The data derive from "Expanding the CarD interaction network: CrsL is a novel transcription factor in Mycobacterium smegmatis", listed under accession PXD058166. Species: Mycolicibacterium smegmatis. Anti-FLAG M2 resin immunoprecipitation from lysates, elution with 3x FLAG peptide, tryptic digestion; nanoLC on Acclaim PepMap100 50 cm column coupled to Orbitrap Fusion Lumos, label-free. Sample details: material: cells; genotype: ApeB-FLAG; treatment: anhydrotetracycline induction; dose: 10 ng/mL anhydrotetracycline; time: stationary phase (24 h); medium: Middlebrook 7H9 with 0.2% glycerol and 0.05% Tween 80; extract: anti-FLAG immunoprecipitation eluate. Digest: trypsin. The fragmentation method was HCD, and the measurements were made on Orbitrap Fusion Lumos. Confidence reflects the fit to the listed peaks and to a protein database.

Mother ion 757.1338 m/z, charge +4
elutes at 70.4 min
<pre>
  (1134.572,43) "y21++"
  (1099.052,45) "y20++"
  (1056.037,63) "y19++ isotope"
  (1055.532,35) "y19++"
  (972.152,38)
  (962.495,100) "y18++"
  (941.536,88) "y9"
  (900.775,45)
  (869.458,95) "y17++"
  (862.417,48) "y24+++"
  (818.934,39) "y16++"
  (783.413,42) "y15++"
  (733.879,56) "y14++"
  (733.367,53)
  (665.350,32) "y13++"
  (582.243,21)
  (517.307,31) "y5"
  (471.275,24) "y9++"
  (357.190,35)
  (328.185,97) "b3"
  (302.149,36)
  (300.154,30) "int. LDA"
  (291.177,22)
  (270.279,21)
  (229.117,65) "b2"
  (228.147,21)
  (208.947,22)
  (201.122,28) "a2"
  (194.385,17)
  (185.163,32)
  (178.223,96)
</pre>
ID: IDVLDAMASWWTAVHGHGHPVLDAAISR
Chance of being right: 99%
Other contenders: none in contention
Elemental formula: C136H205N39O38S
Mass error: +1.1 ppm
Bonds covered: 14 of 27
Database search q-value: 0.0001